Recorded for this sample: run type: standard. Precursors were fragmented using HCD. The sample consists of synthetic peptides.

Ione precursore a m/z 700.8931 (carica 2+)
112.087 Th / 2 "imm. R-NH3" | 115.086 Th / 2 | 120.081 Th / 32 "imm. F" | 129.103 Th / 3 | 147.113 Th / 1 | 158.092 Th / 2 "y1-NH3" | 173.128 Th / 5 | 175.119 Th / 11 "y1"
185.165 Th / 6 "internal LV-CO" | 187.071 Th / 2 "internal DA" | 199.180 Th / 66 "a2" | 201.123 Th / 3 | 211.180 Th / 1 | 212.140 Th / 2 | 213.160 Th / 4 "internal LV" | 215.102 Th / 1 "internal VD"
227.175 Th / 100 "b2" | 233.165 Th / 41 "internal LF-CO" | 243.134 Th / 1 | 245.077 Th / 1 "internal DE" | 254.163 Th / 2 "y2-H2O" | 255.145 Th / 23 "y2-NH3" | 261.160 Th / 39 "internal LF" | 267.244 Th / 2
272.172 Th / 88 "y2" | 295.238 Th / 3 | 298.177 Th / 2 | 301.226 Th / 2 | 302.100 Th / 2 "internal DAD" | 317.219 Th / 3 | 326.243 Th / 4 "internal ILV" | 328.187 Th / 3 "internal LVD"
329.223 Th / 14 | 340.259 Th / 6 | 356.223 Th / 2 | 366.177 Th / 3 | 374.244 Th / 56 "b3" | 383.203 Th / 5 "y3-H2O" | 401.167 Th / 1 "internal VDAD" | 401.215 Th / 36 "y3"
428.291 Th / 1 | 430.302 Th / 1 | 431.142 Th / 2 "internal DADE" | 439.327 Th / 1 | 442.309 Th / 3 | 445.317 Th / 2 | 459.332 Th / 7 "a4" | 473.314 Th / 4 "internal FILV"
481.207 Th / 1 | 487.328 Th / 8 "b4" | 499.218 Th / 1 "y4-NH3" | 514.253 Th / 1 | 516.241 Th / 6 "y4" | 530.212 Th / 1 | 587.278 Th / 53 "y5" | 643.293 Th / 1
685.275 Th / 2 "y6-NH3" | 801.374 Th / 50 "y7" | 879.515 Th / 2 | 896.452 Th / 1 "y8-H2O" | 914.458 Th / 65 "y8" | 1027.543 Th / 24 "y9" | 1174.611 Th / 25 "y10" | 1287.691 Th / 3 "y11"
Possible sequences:
1) ILFILVDADEPR	0.99
Modifications: none
Molecular formula: C65H105N15O19
Bond coverage: 10 of 11
Observed mass: 1399.772 Da
Residues whose order the peaks leave open: V6-D7